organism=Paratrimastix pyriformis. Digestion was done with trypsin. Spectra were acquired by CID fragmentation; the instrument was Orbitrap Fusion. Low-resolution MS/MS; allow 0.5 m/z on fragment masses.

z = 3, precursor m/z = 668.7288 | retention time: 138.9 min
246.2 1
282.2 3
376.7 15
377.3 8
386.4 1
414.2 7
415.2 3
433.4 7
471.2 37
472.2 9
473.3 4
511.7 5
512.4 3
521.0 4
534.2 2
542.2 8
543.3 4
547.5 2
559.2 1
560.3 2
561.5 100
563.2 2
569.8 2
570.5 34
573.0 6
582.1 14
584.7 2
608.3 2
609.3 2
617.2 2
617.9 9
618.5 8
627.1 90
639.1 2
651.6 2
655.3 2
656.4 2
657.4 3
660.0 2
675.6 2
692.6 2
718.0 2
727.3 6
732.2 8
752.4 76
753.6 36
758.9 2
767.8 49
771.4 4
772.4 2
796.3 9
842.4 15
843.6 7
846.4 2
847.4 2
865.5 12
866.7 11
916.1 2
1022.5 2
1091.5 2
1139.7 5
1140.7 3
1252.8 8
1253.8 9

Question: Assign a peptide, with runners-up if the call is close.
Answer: (tmt)-DVVLDAPTVLPLAGPAAR, probability 0.99

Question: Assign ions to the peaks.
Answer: 376.7 y8++, 414.2 y4, 415.2 y4 13C, 433.4 y9++, 471.2 y5, 472.2 y5 13C, 542.2 y6, 561.5 b9-H2O++, 570.5 b9++, 573.0 y12-H2O++, 582.1 y12++, 608.3 y13-H2O++, 617.9 y13++ or b10-H2O++, 627.1 b10++, 655.3 y7, 752.4 y8, 753.6 y8 13C, 767.8 b13++, 771.4 b5, 772.4 b5 13C, 796.3 b14++, 842.4 b6, 843.6 b6 13C, 865.5 y9, 1022.5 b8-H2O, 1139.7 b9, 1140.7 b9 13C, 1252.8 b10

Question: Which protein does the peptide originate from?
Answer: Coenzyme A disulfide reductase (PAPYR_10563, A0ABQ8U5N0), residues 351 to 368.

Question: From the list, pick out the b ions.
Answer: b5, b6, b9, b10, b13 and b14.

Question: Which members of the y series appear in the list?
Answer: y4, y5, y6, y7, y8, y9 and y12.

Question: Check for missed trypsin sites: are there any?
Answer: None.